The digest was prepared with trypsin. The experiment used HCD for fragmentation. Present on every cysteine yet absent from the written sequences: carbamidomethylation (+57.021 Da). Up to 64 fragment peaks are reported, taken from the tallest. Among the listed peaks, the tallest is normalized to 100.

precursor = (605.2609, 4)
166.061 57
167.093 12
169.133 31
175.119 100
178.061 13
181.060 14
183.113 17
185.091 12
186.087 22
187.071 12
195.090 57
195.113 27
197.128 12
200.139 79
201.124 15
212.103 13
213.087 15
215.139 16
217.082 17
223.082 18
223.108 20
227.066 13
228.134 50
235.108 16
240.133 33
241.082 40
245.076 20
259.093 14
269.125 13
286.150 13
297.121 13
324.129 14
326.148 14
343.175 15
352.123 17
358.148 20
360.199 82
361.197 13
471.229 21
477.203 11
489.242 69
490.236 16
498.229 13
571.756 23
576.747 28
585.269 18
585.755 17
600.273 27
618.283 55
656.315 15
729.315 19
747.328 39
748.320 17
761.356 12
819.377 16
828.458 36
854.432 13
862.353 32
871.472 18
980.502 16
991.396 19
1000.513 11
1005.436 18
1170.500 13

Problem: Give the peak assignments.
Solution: 175.119 -> y1, 360.199 -> y3, 489.242 -> y4, 618.283 -> y5, 747.328 -> y6, 862.353 -> y7, 991.396 -> y8, 166.061 -> b1, 223.082 -> b2, 352.123 -> b3, 1170.500 -> b9, 585.755 -> b9++, 286.150 -> y2-NH3, 343.175 -> y3-NH3, 471.229 -> y4-H2O, 600.273 -> y5-H2O, 729.315 -> y6-H2O, 576.747 -> b9-H2O++, 195.090 -> a2, 324.129 -> a3, 185.091 -> internal PS, 186.087 -> internal GQ, 187.071 -> internal GE, 217.082 -> internal ED-CO, 227.066 -> internal ED-H2O, 241.082 -> internal EE-H2O, 245.076 -> internal ED, 259.093 -> internal EE

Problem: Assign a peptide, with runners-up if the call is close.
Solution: {"[+27.9949]-HGEWRPSYEKEEDEEEGQR": 0.85}

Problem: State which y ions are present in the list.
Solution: y1, y3, y4, y5, y6, y7 and y8.

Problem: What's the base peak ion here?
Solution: m/z 175.119 is due to y1, that is, the last residue (R), charge 1+.

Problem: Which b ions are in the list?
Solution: b1, b2, b3 and b9.

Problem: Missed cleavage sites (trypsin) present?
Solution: After K10; 1 in total.